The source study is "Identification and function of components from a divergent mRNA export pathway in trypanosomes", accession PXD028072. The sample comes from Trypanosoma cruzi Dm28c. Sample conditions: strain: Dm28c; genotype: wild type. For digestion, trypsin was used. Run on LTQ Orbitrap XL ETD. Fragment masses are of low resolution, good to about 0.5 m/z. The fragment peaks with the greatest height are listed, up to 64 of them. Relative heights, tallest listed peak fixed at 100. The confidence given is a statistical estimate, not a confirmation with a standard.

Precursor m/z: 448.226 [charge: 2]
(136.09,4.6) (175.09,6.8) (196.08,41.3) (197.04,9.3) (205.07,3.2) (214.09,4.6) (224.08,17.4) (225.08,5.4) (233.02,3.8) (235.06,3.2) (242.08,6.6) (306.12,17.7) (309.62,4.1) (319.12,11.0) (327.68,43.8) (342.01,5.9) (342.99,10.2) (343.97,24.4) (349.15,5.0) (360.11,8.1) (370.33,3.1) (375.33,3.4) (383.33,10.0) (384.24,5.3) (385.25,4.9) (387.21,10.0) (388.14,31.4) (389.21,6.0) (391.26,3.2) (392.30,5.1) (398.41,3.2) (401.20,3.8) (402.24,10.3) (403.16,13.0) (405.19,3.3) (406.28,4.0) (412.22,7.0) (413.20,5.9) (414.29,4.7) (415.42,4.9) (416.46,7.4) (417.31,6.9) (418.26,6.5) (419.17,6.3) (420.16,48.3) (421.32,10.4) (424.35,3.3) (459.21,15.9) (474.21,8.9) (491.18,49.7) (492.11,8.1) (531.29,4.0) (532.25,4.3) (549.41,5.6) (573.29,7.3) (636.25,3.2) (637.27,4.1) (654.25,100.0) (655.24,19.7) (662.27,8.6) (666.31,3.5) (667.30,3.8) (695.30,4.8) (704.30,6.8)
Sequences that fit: {"QIYANMR": "99%"}
PTMs: none | Formula: C38H62N12O11S | Bonds covered: 5 of 6 | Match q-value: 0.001 | Order not shown by the fragments: Q1-I2
Labelled peaks: y5 (654.25), y4 (491.18), y3 (420.16), y5++ (327.68), b3-NH3 (388.14), y5 iso1 (655.24), y2 (306.12), b2-H2O (224.08), b4-NH3 (459.21), y3-NH3 (403.16), y3 iso1 (421.32), y3-H2O (402.24), b3-H2O (387.21), y4-NH3 (474.21), y4 iso1 (492.11), b5-NH3 (573.29), y1 (175.09), b6-NH3 (704.30), b2 (242.08), b3-NH3 iso1 (389.21), imm(Y) (136.09), a2 (214.09), y5-NH3 (637.27), b3 (405.19)